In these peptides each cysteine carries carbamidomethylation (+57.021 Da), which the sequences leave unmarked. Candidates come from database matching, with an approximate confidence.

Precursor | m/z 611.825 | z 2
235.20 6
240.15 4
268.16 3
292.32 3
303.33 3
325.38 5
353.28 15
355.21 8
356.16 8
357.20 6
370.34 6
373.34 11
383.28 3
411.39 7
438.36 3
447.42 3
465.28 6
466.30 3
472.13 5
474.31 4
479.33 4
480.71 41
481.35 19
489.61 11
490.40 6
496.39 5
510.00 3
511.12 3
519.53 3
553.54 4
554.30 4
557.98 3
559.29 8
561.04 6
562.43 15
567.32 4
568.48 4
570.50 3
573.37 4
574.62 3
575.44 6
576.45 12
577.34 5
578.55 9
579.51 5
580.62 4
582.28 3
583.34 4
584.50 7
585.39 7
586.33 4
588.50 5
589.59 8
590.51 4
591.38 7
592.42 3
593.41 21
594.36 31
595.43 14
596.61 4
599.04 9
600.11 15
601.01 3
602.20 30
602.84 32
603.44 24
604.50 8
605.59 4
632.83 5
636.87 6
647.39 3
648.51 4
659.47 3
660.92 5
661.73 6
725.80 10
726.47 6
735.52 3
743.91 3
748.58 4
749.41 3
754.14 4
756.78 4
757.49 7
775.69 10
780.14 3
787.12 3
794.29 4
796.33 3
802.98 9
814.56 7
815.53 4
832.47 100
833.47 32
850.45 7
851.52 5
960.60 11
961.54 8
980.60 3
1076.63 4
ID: VYKPNFTPEK (prob. 0.99)
Theoretical neutral mass: 1221.6394 Da | Intensity explained: 35% | Bonds covered: 7 of 9
Assigned peaks:
474.31  y(4)+
735.52  y(6)+
832.47  y(7)+
960.60  y(8)+
480.71  y(8)++
562.43  y(9)++
850.45  b(7)+
1076.63  b(9)+
355.21  y(3)-H2O+
814.56  y(7)-H2O+
235.20  a(2)+
373.34  y(3)+ or b(3)-H2O+
602.84  prec-H2O++
833.47  y(7)+ M+1
851.52  b(7)+ M+1
961.54  y(8)+ M+1

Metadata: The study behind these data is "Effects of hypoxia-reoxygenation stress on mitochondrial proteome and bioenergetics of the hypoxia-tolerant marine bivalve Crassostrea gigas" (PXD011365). Organism(s): Magallana gigas. The sample: material: gill mitochondria; extract: phosphoprotein-enriched mitochondrial proteins. enzyme=trypsin. Fragment masses are of low resolution, good to about 0.5 m/z.